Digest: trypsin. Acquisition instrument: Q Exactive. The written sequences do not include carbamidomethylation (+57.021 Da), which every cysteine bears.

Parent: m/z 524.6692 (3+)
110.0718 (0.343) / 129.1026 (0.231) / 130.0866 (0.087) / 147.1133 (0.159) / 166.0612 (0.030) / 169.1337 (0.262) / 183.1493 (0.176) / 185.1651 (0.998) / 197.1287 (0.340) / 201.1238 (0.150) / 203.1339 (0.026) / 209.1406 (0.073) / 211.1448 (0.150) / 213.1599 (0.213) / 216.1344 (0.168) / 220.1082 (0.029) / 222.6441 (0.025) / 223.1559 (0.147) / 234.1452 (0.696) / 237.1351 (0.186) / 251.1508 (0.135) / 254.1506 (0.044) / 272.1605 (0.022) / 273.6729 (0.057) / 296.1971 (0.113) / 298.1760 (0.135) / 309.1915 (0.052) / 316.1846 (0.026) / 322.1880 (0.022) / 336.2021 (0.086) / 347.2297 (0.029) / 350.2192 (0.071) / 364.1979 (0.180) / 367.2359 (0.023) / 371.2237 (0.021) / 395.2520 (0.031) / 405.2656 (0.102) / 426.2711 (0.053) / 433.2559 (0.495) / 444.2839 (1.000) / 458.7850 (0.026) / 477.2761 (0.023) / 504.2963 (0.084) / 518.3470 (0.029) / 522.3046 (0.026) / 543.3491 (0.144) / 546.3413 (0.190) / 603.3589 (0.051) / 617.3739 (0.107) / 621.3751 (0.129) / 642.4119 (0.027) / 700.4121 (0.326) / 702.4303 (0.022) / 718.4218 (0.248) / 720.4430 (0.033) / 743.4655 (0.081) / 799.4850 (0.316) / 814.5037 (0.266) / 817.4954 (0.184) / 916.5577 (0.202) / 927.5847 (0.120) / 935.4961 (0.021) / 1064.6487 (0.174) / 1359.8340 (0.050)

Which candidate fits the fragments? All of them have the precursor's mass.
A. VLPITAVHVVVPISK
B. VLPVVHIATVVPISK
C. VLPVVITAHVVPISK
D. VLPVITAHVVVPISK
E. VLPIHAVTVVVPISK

The answer is VLPVVHIATVVPISK, option B. How many b and y ions match? 9 for A, 13 for B, 10 for C, 9 for D and 9 for E.

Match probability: 99%
Assigned peaks:
  110.0718 immonium H
  129.1026 y1-18
  130.0866 y1-17
  147.1133 y1
  169.1337 PV-28 internal
  183.1493 LP-28 internal
  185.1651 a2
  197.1287 PV internal
  201.1238 TV internal
  209.1406 VH-28 internal
  211.1448 LP internal
  213.1599 b2
  216.1344 y2-18
  222.6441 y4^2+
  223.1559 HI-28 internal
  234.1452 y2
  237.1351 VH internal
  251.1508 HI internal
  254.1506 ATV-18 internal
  272.1605 ATV internal
  296.1971 PVV internal
  298.1760 PIS internal
  322.1880 HIA internal
  336.2021 VVH internal
  347.2297 y3
  350.2192 VHI internal
  426.2711 y4-18
  433.2559 PVVH internal
  444.2839 y4
  543.3491 y5
  546.3413 PVVHI internal
  617.3739 PVVHIA internal
  642.4119 y6
  743.4655 y7
  814.5037 y8
  927.5847 y9
  1064.6487 y10
  1359.8340 y13